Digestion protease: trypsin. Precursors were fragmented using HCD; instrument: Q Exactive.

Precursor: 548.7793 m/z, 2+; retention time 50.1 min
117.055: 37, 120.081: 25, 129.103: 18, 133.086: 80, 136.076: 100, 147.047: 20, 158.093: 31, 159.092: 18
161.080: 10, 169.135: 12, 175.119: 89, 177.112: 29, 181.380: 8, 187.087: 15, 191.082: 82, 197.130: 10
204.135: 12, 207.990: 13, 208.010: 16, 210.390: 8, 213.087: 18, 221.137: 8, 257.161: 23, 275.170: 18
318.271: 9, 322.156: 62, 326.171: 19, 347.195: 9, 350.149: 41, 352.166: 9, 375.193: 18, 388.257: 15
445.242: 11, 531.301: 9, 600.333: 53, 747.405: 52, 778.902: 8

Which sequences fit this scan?
YWFPDIAGK
Certainty: 99%

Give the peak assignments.
204.14 y2; 275.17 y3; 388.26 y4; 600.33 y6; 747.41 y7; 350.15 b2; 129.10 y1-H2O; 257.16 y3-H2O; 322.16 a2; 326.17 int PDI; 120.08 immonium F; 136.08 immonium Y; 159.09 immonium W

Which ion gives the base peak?
m/z 136.076 is due to immonium Y, that is, the immonium ion of tyrosine.